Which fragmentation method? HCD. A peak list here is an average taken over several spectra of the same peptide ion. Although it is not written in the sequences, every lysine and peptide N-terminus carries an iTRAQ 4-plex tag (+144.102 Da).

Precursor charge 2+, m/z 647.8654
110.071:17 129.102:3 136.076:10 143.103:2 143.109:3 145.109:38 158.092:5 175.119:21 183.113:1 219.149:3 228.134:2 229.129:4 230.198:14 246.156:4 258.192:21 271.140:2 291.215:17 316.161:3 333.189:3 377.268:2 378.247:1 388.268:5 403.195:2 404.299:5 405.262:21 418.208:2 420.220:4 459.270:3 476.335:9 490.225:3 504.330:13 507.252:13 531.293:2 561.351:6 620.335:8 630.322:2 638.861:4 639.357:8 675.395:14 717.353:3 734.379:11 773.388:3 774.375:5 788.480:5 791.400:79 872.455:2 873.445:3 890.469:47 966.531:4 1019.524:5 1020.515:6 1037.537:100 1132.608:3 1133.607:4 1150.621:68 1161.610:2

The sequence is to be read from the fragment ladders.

Precursor at m/z 647.8654 and 2+, hence neutral mass 1293.716 Da.

y series, reading in from the C-terminus, initial value water plus a proton (19.018):
y1 175.119: +156.101 = R
y2 246.156: +71.037 = A
y3 333.189: +87.033 = S
y4 420.220: +87.031 = S
y5 507.252: +87.032 = S
y6 620.335: +113.083 = L/I
y7 734.379: +114.044 = N
y8 791.400: +57.021 = G
y9 890.469: +99.069 = V
y10 1037.537: +147.068 = F
From the last y ion up to MH+: 257.19 = L/I with the terminal +144.10

Reading the b ions from the N-terminus, with a proton (1.007) as the start:
b1 258.192: +257.185 = L/I with the terminal +144.10
b2 405.262: +147.070 = F
b3 504.330: +99.068 = V
b4 561.351: +57.021 = G
b5 675.395: +114.044 = N
b6 788.480: +113.085 = L/I

Record: peptide IFVGNISSSAR, matched; mass 1293.716 Da, calculated. The mass differences alone cannot distinguish L from I.

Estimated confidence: secure, 99%
Identified fragments:
- tag ion, 145.11
- y1-NH3, 158.09
- y1, 175.12
- int. NI, 228.13
- y2-NH3, 229.13
- a1, 230.20
- y2, 246.16
- b1, 258.19
- int. VGN, 271.14
- y3-NH3, 316.16
- y3, 333.19
- a2, 377.27
- y4-NH3, 403.20
- b2, 405.26
- int. FVGN, 418.21
- y4, 420.22
- a3, 476.34
- y5-NH3, 490.23
- b3, 504.33
- y5, 507.25
- b4, 561.35
- y6, 620.34
- p-H2O(2+), 638.86
- p-NH3(2+), 639.36
- b5, 675.40
- y7-NH3, 717.35
- y7, 734.38
- y8-H2O, 773.39
- y8-NH3, 774.38
- b6, 788.48
- y8, 791.40
- y9-H2O, 872.46
- y9-NH3, 873.45
- y9, 890.47
- y10-H2O, 1019.52
- y10-NH3, 1020.52
- y10, 1037.54